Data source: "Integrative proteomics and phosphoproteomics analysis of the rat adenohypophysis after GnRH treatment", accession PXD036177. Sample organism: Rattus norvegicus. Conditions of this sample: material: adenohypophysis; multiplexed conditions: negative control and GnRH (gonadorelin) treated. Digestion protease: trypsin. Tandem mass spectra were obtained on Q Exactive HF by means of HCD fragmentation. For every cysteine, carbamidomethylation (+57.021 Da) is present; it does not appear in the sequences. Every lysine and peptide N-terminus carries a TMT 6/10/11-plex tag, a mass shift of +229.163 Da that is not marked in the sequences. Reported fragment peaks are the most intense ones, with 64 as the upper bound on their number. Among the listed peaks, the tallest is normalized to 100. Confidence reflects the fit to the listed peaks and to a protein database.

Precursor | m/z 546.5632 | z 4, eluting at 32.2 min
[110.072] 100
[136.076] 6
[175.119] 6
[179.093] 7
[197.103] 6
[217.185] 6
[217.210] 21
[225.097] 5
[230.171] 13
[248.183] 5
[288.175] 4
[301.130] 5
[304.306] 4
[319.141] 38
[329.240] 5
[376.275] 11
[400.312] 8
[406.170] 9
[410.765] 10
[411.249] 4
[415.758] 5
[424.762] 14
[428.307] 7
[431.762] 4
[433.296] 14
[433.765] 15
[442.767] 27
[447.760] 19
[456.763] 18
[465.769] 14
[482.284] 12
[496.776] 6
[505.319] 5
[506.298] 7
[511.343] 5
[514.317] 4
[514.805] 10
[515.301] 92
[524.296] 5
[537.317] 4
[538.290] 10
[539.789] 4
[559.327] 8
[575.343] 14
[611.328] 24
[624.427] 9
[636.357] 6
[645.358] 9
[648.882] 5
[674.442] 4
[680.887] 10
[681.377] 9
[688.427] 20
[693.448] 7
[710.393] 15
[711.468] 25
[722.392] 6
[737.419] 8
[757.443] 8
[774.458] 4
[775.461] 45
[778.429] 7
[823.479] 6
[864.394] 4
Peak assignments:
  175.12 y1 +R
  411.25 y3 +HV
  482.28 y4 +A
  611.33 y5 +E
  710.39 y6 +V
  823.48 y7 +L
  447.76 y8++ +A
  496.78 b4++
  645.36 b7++ +VPT
  680.89 b8++ +A
  737.42 b9++ +L
  538.29 y10-NH3++
  537.32 b5-H2O++
  636.36 b7-H2O++
  778.43 b10-NH3++
  110.07 immonium H
  230.17 tag ion
Top hit: M[+15.9949]KEEVPTALVEAHVR
Estimated confidence: 99%
Modifications: oxidation on M1
Formula: C90[13C]8H165N23[15N]2O28S
Theoretical neutral mass: 2182.2186 Da
Error: +2.3 ppm
Share of listed intensity explained: 31%
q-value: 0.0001
Measured neutral mass: 2182.224 Da